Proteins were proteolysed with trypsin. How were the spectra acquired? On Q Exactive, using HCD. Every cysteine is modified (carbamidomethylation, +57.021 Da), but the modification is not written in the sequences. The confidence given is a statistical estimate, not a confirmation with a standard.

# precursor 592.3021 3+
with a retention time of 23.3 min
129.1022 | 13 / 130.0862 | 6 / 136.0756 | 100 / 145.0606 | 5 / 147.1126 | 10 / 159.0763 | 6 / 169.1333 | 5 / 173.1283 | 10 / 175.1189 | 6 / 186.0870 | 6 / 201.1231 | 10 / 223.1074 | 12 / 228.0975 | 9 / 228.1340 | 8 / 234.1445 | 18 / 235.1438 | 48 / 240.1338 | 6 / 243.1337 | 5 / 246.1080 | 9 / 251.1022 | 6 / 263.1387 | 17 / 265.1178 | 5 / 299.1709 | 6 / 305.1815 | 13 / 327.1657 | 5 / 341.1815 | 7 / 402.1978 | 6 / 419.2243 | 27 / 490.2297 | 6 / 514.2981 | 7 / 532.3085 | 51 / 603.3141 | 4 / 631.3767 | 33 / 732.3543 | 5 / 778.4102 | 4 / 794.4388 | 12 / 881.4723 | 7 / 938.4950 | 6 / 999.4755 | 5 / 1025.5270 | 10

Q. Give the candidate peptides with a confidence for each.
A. {"VYTGSLESGSYVLNASK": "99%"}

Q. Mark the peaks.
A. y1 147.1126 | y2 234.1445 | y3 305.1815 | y4 419.2243 | y5 532.3085 | y6 631.3767 | y7 794.4388 | y8 881.4723 | y9 938.4950 | y10 1025.5270 | b2 263.1387 | y1-H2O 129.1022 | y1-NH3 130.0862 | y4-NH3 402.1978 | y5-H2O 514.2981 | b5-H2O 490.2297 | b6-H2O 603.3141 | b7-H2O 732.3543 | a2 235.1438 | internal GS 145.0606 | internal TG 159.0763 | internal SL-CO 173.1283 | internal NA 186.0870 | internal SL 201.1231 | internal SY-CO 223.1074 | internal TGS-H2O 228.0975 | internal LN 228.1340 | internal LE 243.1337 | internal TGS 246.1080 | internal SY 251.1022 | internal YT 265.1178 | internal LNA 299.1709 | imm Y 136.0756